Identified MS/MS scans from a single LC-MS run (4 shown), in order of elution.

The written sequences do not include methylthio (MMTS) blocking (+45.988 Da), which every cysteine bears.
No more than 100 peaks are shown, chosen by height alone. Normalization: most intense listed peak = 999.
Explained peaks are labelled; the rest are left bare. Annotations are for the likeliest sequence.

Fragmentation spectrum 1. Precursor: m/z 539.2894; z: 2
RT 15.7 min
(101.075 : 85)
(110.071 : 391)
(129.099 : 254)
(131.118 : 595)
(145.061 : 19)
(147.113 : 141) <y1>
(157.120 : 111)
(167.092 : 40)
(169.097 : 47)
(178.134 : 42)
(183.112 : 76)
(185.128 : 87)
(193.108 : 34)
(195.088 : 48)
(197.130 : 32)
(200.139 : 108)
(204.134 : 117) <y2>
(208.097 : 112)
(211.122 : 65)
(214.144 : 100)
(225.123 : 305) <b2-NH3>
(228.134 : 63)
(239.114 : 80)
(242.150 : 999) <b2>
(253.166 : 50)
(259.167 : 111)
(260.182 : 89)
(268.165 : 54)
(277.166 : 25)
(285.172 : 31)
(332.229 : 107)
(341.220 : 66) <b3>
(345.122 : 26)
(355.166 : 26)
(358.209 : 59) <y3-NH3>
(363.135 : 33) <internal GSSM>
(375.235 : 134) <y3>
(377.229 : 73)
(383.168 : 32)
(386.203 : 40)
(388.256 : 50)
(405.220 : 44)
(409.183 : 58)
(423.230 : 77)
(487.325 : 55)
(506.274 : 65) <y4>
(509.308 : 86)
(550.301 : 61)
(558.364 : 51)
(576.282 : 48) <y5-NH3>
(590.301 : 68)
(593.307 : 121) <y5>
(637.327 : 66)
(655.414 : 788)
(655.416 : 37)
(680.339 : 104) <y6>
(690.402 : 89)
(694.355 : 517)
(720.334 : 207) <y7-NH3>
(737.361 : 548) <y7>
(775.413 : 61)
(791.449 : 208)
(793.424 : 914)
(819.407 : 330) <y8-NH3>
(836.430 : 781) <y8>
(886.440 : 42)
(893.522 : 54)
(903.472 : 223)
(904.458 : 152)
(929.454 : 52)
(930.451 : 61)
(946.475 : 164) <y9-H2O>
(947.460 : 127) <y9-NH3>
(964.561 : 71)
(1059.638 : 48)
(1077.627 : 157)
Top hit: IQVGSSMK[Carbamyl]GK 0.90

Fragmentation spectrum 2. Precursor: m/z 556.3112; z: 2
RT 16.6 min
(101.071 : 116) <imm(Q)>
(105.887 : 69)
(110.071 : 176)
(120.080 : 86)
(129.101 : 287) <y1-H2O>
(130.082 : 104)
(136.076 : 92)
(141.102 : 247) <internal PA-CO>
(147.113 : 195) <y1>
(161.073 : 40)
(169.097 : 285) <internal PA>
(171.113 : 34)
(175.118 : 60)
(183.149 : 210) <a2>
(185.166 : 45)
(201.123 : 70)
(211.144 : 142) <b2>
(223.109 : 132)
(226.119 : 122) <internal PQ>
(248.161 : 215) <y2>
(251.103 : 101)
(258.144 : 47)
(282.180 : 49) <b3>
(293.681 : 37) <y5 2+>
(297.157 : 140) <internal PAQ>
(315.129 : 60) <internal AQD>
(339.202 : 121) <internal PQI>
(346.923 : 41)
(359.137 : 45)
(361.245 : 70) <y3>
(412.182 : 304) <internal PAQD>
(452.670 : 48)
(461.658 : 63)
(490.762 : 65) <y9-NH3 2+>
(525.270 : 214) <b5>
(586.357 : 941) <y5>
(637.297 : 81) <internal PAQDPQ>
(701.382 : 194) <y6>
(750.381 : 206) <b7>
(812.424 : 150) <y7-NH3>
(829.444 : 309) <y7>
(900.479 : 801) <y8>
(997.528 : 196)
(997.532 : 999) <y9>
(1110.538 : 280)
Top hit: LPAQDPQITK as its M+1 isotope 0.99

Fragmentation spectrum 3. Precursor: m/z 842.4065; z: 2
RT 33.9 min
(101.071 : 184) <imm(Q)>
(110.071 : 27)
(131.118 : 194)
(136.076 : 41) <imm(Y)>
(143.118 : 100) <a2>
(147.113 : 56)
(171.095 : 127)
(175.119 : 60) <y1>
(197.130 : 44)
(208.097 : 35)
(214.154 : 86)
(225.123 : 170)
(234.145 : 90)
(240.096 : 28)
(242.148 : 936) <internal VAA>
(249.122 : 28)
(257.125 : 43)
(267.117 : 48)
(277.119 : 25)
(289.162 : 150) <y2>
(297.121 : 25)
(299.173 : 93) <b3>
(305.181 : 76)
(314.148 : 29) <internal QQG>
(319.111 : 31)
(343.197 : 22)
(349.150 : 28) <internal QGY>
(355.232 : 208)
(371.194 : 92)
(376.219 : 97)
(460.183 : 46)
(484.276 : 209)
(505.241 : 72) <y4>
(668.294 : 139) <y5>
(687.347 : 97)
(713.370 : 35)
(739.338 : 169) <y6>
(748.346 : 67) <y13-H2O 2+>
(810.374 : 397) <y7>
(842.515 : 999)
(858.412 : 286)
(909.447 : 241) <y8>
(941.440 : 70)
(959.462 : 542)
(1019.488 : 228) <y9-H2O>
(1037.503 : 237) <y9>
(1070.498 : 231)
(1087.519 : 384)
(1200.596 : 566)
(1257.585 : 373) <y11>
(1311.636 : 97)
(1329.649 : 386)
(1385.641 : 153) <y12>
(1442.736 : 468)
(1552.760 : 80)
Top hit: GLQQGYQVAAYTDNR 0.99

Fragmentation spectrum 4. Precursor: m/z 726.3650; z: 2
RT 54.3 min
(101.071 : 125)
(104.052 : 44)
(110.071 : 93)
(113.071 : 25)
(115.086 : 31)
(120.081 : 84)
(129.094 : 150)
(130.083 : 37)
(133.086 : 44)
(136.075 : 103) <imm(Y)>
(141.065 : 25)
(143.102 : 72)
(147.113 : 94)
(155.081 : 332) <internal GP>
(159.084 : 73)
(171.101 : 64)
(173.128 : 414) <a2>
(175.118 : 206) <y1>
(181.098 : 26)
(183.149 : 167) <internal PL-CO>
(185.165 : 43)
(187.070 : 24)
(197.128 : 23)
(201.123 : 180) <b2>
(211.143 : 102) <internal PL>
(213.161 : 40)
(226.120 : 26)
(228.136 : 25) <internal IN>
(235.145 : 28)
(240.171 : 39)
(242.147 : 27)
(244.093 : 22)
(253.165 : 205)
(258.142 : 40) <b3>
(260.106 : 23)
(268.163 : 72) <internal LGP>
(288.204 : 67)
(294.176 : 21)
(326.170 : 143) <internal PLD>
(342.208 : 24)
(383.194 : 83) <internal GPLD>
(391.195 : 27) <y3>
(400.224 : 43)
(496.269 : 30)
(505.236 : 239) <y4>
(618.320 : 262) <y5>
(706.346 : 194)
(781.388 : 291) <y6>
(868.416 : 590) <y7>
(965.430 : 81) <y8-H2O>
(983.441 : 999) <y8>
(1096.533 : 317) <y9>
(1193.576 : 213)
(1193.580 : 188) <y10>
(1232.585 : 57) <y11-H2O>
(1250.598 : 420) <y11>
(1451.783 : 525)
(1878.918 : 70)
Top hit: SLGPLDSYINTDR as its M+1 isotope 0.99

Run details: The sample was taken from Acipenser baerii. Enzyme: trypsin. Acquisition instrument: Orbitrap Exploris 480.